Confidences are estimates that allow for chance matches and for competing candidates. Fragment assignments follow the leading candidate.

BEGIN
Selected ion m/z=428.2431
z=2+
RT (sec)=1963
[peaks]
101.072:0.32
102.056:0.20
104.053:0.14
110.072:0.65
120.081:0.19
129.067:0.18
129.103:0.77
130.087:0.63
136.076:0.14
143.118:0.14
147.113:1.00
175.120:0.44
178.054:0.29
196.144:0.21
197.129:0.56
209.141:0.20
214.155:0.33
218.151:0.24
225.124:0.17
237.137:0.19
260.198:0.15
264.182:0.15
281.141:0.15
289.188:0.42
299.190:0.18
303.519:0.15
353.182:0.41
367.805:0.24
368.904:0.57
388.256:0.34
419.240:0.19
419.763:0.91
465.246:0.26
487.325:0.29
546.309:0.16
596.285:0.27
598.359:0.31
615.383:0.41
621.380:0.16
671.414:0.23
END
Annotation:
y1: 147.113
y1-H2O: 129.103
imm(H): 110.072
y1-NH3: 130.087
b5: 596.285
b4: 465.246
imm(E): 102.056
a2: 209.141
b2: 237.137
prec-H2O 2+: 419.240
y2: 260.198
imm(M): 104.053
Assignment: HVEVMIK (0.95)
PTMs: none
Elemental formula: C38H66N10O10S
Calculated mass: 854.4684 Da
Precursor mass error: +3.8 ppm
Backbone bonds with an ion: 4 of 6
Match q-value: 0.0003
Neutral mass: 854.472 Da
Residues whose order the peaks leave open: H1-V2, E3-V4

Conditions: Taxonomy: Cohnella sp. The sample: strain: 56 VKM B-36720; genome: JAZDQE000000000; material: culture supernatant (secretome); extract: in-gel tryptic digest. Proteins were subjected to digestion with trypsin. Fragmentation: HCD; instrument: Q Exactive HF.